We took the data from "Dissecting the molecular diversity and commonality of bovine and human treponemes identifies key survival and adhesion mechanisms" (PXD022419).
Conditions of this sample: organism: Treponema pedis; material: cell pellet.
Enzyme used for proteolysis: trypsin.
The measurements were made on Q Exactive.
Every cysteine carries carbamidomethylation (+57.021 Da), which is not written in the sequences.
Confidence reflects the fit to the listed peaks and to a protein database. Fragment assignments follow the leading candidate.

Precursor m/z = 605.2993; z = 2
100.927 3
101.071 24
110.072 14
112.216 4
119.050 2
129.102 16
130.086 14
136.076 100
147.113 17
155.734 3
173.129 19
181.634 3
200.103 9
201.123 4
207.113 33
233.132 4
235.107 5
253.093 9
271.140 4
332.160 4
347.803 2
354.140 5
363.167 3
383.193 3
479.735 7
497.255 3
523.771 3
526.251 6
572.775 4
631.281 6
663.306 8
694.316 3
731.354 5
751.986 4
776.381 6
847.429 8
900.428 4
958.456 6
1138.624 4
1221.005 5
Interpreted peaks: immonium Q (101.071), immonium H (110.072), y1-H2O (129.102), y1-NH3 (130.086), immonium Y (136.076), y1 (147.113), internal AQ (200.103), a2 (207.113), b2 (235.107), internal HD (253.093), internal AQA (271.140), y5++ (332.160), internal HDT (354.140), b3 (363.167), y8-NH3++ (479.735), y9++ (523.771), y4 (526.251), y5 (663.306), y6 (776.381), y7 (847.429), b8 (900.428), y8-NH3 (958.456)
Possible identities:
1) YAQALHDTYK, probability 99%
Error: +1.2 ppm
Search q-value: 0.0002
Order taken from the database: D7-T8